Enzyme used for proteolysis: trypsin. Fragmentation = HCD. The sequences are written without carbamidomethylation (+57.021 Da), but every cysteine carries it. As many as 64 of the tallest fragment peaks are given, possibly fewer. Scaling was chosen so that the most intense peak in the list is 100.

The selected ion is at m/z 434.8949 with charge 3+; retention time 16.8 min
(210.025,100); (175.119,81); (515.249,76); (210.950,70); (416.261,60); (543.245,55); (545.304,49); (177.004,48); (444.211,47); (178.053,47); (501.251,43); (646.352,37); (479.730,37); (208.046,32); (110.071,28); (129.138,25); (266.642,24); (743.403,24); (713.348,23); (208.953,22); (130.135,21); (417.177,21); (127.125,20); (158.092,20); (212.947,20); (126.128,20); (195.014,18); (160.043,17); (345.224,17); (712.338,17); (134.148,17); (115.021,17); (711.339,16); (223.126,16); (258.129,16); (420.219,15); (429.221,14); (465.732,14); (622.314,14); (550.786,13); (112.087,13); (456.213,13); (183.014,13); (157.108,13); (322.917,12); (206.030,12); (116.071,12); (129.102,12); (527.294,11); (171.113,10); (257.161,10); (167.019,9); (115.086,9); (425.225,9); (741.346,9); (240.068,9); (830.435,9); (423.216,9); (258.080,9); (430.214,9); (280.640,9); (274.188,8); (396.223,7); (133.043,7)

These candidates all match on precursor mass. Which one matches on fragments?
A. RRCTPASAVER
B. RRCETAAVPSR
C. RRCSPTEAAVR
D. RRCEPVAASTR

RRCSPTEAAVR, candidate C.

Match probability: 0.99
Ion assignments:
mz,ion
112.087,imm(R-17)
133.043,imm(C(cam))
157.108,b2^2+
158.092,y1-17
175.119,y1
257.161,y2-17
274.188,y2
280.640,b4^2+
345.224,y3
416.261,y4
429.221,precursor-17^3+
444.211,b7^2+
456.213,b3-17
479.730,b8^2+
515.249,b9^2+
527.294,y5-18
543.245,b4-17
545.304,y5
646.352,y6
741.346,b6-17
743.403,y7
830.435,y8